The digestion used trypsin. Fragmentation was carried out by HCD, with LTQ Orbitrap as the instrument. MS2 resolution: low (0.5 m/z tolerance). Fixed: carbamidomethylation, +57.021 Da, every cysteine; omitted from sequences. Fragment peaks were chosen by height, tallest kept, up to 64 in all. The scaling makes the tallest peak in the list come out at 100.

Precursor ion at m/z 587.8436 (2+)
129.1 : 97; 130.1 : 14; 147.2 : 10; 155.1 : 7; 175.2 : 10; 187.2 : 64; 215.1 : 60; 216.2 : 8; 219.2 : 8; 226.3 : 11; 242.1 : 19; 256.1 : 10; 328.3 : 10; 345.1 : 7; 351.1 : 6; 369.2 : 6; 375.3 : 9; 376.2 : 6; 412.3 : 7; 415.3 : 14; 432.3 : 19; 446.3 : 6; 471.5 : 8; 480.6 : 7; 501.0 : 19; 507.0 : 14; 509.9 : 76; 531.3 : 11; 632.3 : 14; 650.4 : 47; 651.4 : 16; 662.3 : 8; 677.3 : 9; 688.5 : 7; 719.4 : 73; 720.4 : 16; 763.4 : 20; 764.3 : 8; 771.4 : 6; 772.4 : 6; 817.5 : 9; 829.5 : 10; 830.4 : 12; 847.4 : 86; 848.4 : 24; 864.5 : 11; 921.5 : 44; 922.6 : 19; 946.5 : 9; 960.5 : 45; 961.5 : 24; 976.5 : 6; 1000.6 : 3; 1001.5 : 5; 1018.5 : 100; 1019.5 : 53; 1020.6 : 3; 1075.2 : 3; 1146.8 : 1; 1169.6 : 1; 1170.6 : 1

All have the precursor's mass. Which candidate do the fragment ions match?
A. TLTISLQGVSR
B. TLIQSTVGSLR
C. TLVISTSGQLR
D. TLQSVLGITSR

Final answer: B, TLIQSTVGSLR. Matched b and y fragment ions: 5 for A, 12 for B, 5 for C and 5 for D.

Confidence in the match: confident
Assigned peaks: 175.2 [y1+], 187.2 [a2+], 215.1 [b2+], 328.3 [b3+], 351.1 [y7-H2O++], 375.3 [y3+], 415.3 [y4-NH3+ or y8-H2O++], 432.3 [y4+], 531.3 [y5+], 632.3 [y6+], 719.4 [y7+], 720.4 [y7+ 13C], 772.4 [a8+], 829.5 [y8-H2O+], 830.4 [y8-NH3+], 847.4 [y8+], 848.4 [y8+ 13C], 960.5 [y9+], 961.5 [y9+ 13C], 1000.6 [b10+]